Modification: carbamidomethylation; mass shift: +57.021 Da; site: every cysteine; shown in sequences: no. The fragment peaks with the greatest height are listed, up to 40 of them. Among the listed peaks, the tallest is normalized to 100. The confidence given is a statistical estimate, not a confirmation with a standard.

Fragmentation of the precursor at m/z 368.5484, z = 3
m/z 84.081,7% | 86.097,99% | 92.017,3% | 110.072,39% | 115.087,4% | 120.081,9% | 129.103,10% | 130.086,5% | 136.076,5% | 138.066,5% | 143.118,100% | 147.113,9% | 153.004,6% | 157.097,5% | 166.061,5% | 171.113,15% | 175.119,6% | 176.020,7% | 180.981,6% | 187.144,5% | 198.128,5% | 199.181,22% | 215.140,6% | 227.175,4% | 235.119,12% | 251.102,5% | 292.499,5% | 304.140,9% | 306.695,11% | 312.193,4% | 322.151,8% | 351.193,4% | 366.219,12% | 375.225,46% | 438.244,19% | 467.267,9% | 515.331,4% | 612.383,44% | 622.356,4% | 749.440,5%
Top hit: GISPHPINLR
Confidence in the match: 0.95
PTMs: none | Formula: C49H82N16O13 | Precursor mass error: -1.2 ppm | Share of listed intensity explained: 69% | Bonds covered: 5 of 9 | Measured neutral mass: 1102.623 Da
Ions assigned: 86.097 Imm-L/I; 110.072 Imm-H; 143.118 a2; 171.113 b2; 175.119 y1; 235.119 int PH; 304.140 int SPH-H2O; 306.695 y5^2; 322.151 int SPH; 375.225 y6^2; 467.267 y8^2; 515.331 y4; 612.383 y5; 749.440 y6

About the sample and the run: The study covers Caenorhabditis briggsae and Pristionchus pacificus. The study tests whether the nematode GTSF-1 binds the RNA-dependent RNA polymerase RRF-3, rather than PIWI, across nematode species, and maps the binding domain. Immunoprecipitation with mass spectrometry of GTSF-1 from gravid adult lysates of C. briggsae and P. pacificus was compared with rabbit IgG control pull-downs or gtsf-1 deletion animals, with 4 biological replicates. Proteolytic enzyme: trypsin. Peptides were fragmented with HCD and the spectra were recorded on Q Exactive Plus.